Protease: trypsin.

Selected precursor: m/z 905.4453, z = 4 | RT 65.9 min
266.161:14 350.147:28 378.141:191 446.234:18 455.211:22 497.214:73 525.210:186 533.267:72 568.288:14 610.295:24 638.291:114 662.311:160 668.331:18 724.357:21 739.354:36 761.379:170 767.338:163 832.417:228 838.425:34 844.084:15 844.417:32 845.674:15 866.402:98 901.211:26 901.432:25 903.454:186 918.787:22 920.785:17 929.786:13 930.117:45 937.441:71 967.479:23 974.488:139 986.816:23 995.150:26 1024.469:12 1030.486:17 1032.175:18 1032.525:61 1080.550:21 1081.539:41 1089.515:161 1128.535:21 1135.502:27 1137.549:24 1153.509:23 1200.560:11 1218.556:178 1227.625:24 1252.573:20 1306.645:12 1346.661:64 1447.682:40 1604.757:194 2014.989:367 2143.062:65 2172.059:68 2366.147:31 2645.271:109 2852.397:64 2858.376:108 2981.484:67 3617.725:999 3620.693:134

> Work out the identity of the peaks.
446.234 y4
533.267 y5 +S
662.311 y6 +E
761.379 y7 +V
832.417 y8 +A
903.454 y9 +A
974.488 y10 +A
1089.515 y11 +D
1218.556 y12 +E
1346.661 y13 +K
1447.682 y14 +T
724.357 y14++
2014.989 y19
2143.062 y20 +K
2852.397 y27
2981.484 y28 +E
1032.175 y29+++ +L
378.141 b3 +[Gln->pyro-Glu]-QEH
525.210 b4 +F
638.291 b5 +L
767.338 b6 +E
866.402 b7 +V
937.441 b8 +A
1024.469 b9 +S
1153.509 b10 +E
1252.573 b11 +V
1604.757 b14 +SHK
2172.059 b19
844.084 b22+++ +TKE
2645.271 b23 +D
929.786 b25+++ +AA
2858.376 b26 +A
1200.560 y12-H2O
901.432 y17-NH3++
1135.502 b10-H2O
1128.535 b20-NH3++
350.147 a3
497.214 a4
610.295 a5
266.161 int HK
455.211 int PVEE
844.417 b22+++ isotope

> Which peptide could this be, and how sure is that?
[Gln->pyro-Glu]-QEHFLEVASEVSHKPVEEITKEDAAAVESAEAR
Estimated probability: 99%
Other contenders: none

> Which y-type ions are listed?
y4, y5, y6, y7, y8, y9, y10, y11, y12, y13, y14, y19, y20, y27, y28 and y29.

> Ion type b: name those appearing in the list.
b3, b4, b5, b6, b7, b8, b9, b10, b11, b14, b19, b22, b23, b25 and b26.

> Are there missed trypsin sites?
1 skipped, after K21.

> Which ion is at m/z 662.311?
mz=662.311; ion=y6; description=the last 6 residues (ESAEAR), charge 1+